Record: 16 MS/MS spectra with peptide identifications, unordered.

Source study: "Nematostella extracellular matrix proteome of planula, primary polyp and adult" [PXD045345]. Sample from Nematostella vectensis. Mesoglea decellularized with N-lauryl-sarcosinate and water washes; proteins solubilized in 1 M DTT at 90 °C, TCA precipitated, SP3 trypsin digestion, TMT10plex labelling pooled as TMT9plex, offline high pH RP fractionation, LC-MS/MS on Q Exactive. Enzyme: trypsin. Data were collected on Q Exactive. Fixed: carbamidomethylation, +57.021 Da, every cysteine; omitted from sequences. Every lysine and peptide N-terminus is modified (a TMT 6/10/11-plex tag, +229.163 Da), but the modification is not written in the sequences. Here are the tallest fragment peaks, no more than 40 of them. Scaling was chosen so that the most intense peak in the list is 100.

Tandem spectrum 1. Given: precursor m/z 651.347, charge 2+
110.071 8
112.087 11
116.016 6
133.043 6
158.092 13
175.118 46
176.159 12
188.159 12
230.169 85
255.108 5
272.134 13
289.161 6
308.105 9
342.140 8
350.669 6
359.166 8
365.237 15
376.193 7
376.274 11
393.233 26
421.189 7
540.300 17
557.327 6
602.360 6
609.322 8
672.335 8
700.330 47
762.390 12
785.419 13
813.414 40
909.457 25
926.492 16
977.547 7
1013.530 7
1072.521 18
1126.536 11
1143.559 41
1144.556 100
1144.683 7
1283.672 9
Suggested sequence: YFCIISNR [secure]
Matched peaks: 175.12: y1 +R | 289.16: y2 +N | 376.19: y3 +S | 602.36: y5 +II | 762.39: y6 +C | 909.46: y7 +F | 393.23: b1 +Y | 540.30: b2 +F | 700.33: b3 +C | 813.41: b4 +I | 926.49: b5 +I | 1013.53: b6 +S | 158.09: y1-17 | 272.13: y2-17 | 359.17: y3-17 | 365.24: a1 | 672.34: a3 | 785.42: a4 | 308.11: FC internal | 421.19: FCI internal | 112.09: imm. R-17 | 133.04: imm. C(cam) | 230.17: intact tag

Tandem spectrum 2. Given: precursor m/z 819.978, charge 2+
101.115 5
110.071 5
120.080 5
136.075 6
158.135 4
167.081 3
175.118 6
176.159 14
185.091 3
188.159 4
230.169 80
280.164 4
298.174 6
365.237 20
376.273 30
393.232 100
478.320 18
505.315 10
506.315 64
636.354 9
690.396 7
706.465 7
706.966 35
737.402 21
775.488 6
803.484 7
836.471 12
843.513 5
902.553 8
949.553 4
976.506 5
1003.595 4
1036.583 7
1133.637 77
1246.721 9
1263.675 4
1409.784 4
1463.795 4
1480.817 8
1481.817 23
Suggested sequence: YIPSLVTMEK [secure]
Matched peaks: 376.27: y1 +K | 505.32: y2 +E | 636.35: y3 +M | 737.40: y4 +T | 836.47: y5 +V | 949.55: y6 +L | 1036.58: y7 +S | 1133.64: y8 +P | 1246.72: y9 +I | 393.23: b1 +Y | 506.32: b2 +I | 690.40: b4 +PS | 803.48: b5 +L | 902.55: b6 +V | 1003.60: b7 +T | 1263.68: b9 +ME | 365.24: a1 | 478.32: a2 | 775.49: a5 | 167.08: PS-18 internal | 185.09: PS internal | 280.16: IPS-18 internal | 298.17: IPS internal | 136.08: imm. Y | 230.17: intact tag

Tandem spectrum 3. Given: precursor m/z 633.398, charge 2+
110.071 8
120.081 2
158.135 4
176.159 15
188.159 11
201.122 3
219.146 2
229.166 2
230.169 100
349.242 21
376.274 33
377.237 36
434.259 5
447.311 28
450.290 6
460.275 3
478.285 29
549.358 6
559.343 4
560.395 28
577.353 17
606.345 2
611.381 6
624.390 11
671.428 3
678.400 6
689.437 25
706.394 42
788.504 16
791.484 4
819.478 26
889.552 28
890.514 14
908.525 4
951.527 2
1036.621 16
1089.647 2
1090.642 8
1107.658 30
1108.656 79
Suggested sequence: FTVELAK [secure]
Matched peaks: 376.27: y1 +K | 447.31: y2 +A | 560.40: y3 +L | 689.44: y4 +E | 788.50: y5 +V | 889.55: y6 +T | 377.24: b1 +F | 478.29: b2 +T | 577.35: b3 +V | 706.39: b4 +E | 819.48: b5 +L | 890.51: b6 +A | 671.43: y4-18 | 460.28: b2-18 | 559.34: b3-18 | 349.24: a1 | 450.29: a2 | 549.36: a3 | 678.40: a4 | 791.48: a5 | 624.39: precursor-18^2 | 201.12: TV internal | 120.08: imm. F | 230.17: intact tag

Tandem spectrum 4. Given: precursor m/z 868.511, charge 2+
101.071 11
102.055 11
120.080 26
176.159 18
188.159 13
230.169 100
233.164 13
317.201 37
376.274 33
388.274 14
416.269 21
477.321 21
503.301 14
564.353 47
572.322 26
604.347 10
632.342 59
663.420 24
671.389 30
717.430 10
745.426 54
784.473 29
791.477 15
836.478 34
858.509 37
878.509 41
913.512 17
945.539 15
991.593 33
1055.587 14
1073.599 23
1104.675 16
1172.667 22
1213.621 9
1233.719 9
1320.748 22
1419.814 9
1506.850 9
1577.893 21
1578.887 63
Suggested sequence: SVSEILSQVSTK [secure]
Matched peaks: 376.27: y1 +K | 477.32: y2 +T | 564.35: y3 +S | 663.42: y4 +V | 791.48: y5 +Q | 878.51: y6 +S | 991.59: y7 +L | 1104.68: y8 +I | 1233.72: y9 +E | 1320.75: y10 +S | 1419.81: y11 +V | 317.20: b1 +S | 416.27: b2 +V | 503.30: b3 +S | 632.34: b4 +E | 745.43: b5 +I | 858.51: b6 +L | 945.54: b7 +S | 1073.60: b8 +Q | 1172.67: b9 +V | 1055.59: b8-18 | 388.27: a2 | 604.35: a4 | 717.43: a5 | 101.07: imm. Q | 102.06: imm. E | 230.17: intact tag

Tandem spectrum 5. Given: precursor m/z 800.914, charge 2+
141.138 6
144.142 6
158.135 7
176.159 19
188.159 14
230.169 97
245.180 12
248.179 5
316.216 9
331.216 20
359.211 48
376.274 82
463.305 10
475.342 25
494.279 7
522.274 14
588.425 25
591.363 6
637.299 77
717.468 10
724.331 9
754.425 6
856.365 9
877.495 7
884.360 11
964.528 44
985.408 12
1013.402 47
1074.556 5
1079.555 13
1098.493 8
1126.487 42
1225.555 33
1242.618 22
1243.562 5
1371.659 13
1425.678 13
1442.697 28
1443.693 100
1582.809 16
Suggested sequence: EYDSCELVK [secure]
Matched peaks: 376.27: y1 +K | 475.34: y2 +V | 588.43: y3 +L | 717.47: y4 +E | 877.50: y5 +C | 964.53: y6 +S | 1079.56: y7 +D | 1242.62: y8 +Y | 359.21: b1 +E | 522.27: b2 +Y | 637.30: b3 +D | 724.33: b4 +S | 884.36: b5 +C | 1013.40: b6 +E | 1126.49: b7 +L | 1225.56: b8 +V | 331.22: a1 | 494.28: a2 | 856.37: a5 | 985.41: a6 | 1098.49: a7 | 230.17: intact tag

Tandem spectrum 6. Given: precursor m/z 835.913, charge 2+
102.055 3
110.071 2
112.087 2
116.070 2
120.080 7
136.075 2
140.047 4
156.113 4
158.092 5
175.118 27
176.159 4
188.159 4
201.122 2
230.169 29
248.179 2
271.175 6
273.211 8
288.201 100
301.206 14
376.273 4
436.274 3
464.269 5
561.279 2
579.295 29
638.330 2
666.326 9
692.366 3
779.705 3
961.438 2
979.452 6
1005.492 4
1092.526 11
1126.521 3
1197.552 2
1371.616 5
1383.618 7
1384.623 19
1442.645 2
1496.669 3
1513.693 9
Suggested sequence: AYDSPSEFAADIR [secure]
Matched peaks: 175.12: y1 +R | 288.20: y2 +I | 692.37: y6 | 1005.49: y9 +PSE | 1092.53: y10 +S | 301.21: b1 +A | 464.27: b2 +Y | 579.30: b3 +D | 666.33: b4 +S | 979.45: b7 +PSE | 1126.52: b8 +F | 1197.55: b9 +A | 1383.62: b11 +AD | 158.09: y1-17 | 271.18: y2-17 | 561.28: b3-18 | 961.44: b7-18 | 273.21: a1 | 436.27: a2 | 638.33: a4 | 102.06: imm. E | 112.09: imm. R-17 | 120.08: imm. F | 136.08: imm. Y | 230.17: intact tag

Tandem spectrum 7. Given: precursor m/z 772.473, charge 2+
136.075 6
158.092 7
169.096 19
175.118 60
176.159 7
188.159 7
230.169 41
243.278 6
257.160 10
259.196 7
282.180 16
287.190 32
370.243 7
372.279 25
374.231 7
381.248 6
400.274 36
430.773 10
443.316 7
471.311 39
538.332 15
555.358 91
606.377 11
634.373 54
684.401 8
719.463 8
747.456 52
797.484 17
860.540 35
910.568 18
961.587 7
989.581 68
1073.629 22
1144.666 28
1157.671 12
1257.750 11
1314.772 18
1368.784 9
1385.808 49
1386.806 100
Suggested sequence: GLAYILEPALVR [secure]
Matched peaks: 175.12: y1 +R | 555.36: y5 | 684.40: y6 +E | 797.48: y7 +L | 910.57: y8 +I | 1073.63: y9 +Y | 1144.67: y10 +A | 1257.75: y11 +L | 287.19: b1 +G | 400.27: b2 +L | 471.31: b3 +A | 634.37: b4 +Y | 747.46: b5 +I | 860.54: b6 +L | 989.58: b7 +E | 1157.67: b9 +PA | 158.09: y1-17 | 257.16: y2-17 | 370.24: y3-17 | 538.33: y5-17 | 259.20: a1 | 372.28: a2 | 443.32: a3 | 606.38: a4 | 719.46: a5 | 961.59: a7 | 169.10: PA internal | 282.18: PAL internal | 381.25: PALV internal | 136.08: imm. Y | 230.17: intact tag

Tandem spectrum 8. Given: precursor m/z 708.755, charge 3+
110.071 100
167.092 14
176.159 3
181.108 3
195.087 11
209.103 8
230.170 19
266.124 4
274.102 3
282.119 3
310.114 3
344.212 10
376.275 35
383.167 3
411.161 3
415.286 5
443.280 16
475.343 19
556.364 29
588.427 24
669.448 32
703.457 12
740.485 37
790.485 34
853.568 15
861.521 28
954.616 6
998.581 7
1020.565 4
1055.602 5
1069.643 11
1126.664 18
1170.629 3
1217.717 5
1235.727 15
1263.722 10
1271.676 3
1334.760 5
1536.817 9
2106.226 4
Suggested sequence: NVLIALTDGHASDLVK [secure]
Matched peaks: 376.28: y1 +K | 475.34: y2 +V | 588.43: y3 +L | 703.46: y4 +D | 790.49: y5 +S | 861.52: y6 +A | 998.58: y7 +H | 1055.60: y8 +G | 1170.63: y9 +D | 1271.68: y10 +T | 344.21: b1 +N | 443.28: b2 +V | 556.36: b3 +L | 669.45: b4 +I | 740.49: b5 +A | 853.57: b6 +L | 954.62: b7 +T | 1069.64: b8 +D | 1126.66: b9 +G | 1263.72: b10 +H | 1334.76: b11 +A | 1536.82: b13 +SD | 415.29: a2 | 1235.73: a10 | 167.09: GH-28 internal | 181.11: HA-28 internal | 195.09: GH internal | 209.10: HA internal | 266.12: GHA internal | 274.10: TDG internal | 310.11: DGH internal | 411.16: TDGH internal | 110.07: imm. H | 230.17: intact tag

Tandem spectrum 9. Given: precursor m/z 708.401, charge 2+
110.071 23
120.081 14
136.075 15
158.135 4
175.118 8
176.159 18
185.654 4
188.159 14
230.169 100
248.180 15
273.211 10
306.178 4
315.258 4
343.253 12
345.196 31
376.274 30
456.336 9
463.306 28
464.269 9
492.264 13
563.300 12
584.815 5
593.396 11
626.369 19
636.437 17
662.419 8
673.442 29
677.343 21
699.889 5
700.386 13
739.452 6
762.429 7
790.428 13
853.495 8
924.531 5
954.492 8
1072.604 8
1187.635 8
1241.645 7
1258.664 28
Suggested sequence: DFANLYSK [secure]
Matched peaks: 376.27: y1 +K | 463.31: y2 +S | 626.37: y3 +Y | 739.45: y4 +L | 853.50: y5 +N | 924.53: y6 +A | 345.20: b1 +D | 492.26: b2 +F | 563.30: b3 +A | 677.34: b4 +N | 790.43: b5 +L | 464.27: a2 | 762.43: a5 | 699.89: precursor-17^2 | 120.08: imm. F | 136.08: imm. Y | 230.17: intact tag

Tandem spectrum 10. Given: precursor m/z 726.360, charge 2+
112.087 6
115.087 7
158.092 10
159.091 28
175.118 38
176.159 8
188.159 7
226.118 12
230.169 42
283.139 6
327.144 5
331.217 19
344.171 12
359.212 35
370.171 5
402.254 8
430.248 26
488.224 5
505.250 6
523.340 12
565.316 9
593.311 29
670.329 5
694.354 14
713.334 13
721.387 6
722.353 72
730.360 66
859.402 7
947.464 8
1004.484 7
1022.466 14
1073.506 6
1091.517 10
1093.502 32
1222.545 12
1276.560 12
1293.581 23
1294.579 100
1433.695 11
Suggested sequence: EAYEPQGSWR [secure]
Matched peaks: 175.12: y1 +R | 505.25: y4 +GSW | 730.36: y6 +PQ | 859.40: y7 +E | 1022.47: y8 +Y | 1093.50: y9 +A | 359.21: b1 +E | 430.25: b2 +A | 593.31: b3 +Y | 722.35: b4 +E | 947.46: b6 +PQ | 1004.48: b7 +G | 1091.52: b8 +S | 158.09: y1-17 | 344.17: y2-17 | 488.22: y4-17 | 713.33: y6-17 | 1073.51: b8-18 | 331.22: a1 | 402.25: a2 | 565.32: a3 | 694.35: a4 | 226.12: PQ internal | 283.14: PQG internal | 370.17: PQGS internal | 112.09: imm. R-17 | 159.09: imm. W | 230.17: intact tag

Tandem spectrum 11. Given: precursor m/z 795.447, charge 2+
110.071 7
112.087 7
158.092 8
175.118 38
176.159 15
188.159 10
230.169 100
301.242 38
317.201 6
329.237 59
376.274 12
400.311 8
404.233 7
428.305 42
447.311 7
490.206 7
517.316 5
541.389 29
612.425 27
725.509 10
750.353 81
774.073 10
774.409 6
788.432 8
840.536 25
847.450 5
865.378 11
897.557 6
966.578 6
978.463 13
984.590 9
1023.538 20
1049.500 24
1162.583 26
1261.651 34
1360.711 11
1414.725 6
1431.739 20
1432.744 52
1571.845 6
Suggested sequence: VVLALDGSVNSMR [secure]
Matched peaks: 175.12: y1 +R | 750.35: y7 | 865.38: y8 +D | 978.46: y9 +L | 1049.50: y10 +A | 1162.58: y11 +L | 1261.65: y12 +V | 329.24: b1 +V | 428.31: b2 +V | 541.39: b3 +L | 612.43: b4 +A | 725.51: b5 +L | 840.54: b6 +D | 897.56: b7 +G | 984.59: b8 +S | 158.09: y1-17 | 490.21: y4-17 | 966.58: b8-18 | 301.24: a1 | 400.31: a2 | 112.09: imm. R-17 | 230.17: intact tag

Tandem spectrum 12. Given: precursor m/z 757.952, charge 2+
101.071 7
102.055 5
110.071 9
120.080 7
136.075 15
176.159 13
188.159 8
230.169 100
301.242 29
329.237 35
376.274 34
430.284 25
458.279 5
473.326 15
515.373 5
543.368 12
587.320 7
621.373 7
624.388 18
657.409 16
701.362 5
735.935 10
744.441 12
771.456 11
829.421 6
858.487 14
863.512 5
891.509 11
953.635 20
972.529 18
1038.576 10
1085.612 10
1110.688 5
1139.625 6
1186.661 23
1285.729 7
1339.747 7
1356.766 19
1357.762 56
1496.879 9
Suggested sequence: VTLNSFFTK [secure]
Matched peaks: 376.27: y1 +K | 624.39: y3 +FT | 771.46: y4 +F | 858.49: y5 +S | 972.53: y6 +N | 1085.61: y7 +L | 1186.66: y8 +T | 329.24: b1 +V | 430.28: b2 +T | 543.37: b3 +L | 657.41: b4 +N | 744.44: b5 +S | 891.51: b6 +F | 1038.58: b7 +F | 1139.63: b8 +T | 301.24: a1 | 515.37: a3 | 863.51: a6 | 120.08: imm. F | 230.17: intact tag

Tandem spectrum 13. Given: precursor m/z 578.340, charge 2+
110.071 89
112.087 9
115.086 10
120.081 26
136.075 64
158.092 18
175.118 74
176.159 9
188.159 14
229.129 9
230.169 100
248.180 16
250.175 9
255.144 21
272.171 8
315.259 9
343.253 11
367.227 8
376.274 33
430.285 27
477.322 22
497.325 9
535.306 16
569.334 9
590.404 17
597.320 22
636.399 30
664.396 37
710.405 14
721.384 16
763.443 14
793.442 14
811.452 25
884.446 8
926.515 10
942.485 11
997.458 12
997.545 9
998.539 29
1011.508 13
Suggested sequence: YGFITVAR [secure]
Matched peaks: 175.12: y1 +R | 763.44: y7 | 597.32: b3 +YGF | 710.41: b4 +I | 811.45: b5 +T | 158.09: y1-17 | 229.13: y2-17 | 793.44: b5-18 | 569.33: precursor-18^2 | 112.09: imm. R-17 | 120.08: imm. F | 136.08: imm. Y | 230.17: intact tag

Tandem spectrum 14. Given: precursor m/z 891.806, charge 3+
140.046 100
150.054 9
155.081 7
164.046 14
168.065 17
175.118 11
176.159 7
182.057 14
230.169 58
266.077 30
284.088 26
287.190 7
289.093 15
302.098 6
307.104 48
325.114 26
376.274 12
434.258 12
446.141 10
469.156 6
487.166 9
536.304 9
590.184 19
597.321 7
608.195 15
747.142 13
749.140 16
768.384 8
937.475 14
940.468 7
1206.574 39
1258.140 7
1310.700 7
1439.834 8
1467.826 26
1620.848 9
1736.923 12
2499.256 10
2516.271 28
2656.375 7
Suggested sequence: GFYGNATIGKPGDCQLCK [secure]
Matched peaks: 376.27: y1 +K | 536.30: y2 +C | 937.48: y5 +CQL | 1206.57: y8 +PGD | 1620.85: y10 +GK | 287.19: b1 +G | 434.26: b2 +F | 597.32: b3 +Y | 768.38: b5 +GN | 940.47: b7 +AT | 1467.83: b10 +IGK | 1736.92: b13 +PGD | 1439.83: a10 | 230.17: intact tag

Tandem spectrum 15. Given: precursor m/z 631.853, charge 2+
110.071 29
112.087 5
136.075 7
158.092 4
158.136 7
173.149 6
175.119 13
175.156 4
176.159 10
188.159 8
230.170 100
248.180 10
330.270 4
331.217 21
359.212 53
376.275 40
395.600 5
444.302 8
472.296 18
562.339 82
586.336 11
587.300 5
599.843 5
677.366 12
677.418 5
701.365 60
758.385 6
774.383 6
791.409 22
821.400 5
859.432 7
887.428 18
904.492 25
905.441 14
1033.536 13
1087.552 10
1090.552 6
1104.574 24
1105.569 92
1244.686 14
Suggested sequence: ELNDGEK [secure]
Matched peaks: 376.28: y1 +K | 562.34: y3 +GE | 677.37: y4 +D | 791.41: y5 +N | 904.49: y6 +L | 359.21: b1 +E | 472.30: b2 +L | 586.34: b3 +N | 701.37: b4 +D | 758.39: b5 +G | 887.43: b6 +E | 774.38: y5-17 | 331.22: a1 | 444.30: a2 | 859.43: a6 | 230.17: intact tag

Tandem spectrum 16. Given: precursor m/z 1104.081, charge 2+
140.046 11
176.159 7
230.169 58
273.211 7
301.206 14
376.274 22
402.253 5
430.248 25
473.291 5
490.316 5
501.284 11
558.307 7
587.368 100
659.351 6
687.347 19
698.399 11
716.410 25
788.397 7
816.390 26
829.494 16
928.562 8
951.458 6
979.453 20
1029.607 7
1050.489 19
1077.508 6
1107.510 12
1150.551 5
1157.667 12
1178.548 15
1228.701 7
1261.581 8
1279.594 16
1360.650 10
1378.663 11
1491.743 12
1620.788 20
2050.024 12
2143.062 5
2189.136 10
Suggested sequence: AEAGEEYAGATVIEPNK [secure]
Matched peaks: 376.27: y1 +K | 490.32: y2 +N | 587.37: y3 +P | 716.41: y4 +E | 829.49: y5 +I | 928.56: y6 +V | 1029.61: y7 +T | 1157.67: y9 +GA | 1228.70: y10 +A | 301.21: b1 +A | 430.25: b2 +E | 501.28: b3 +A | 558.31: b4 +G | 687.35: b5 +E | 816.39: b6 +E | 979.45: b7 +Y | 1050.49: b8 +A | 1107.51: b9 +G | 1178.55: b10 +A | 1279.59: b11 +T | 1378.66: b12 +V | 1491.74: b13 +I | 1620.79: b14 +E | 698.40: y4-18 | 1261.58: b11-18 | 1360.65: b12-18 | 273.21: a1 | 402.25: a2 | 473.29: a3 | 659.35: a5 | 788.40: a6 | 951.46: a7 | 1150.55: a10 | 230.17: intact tag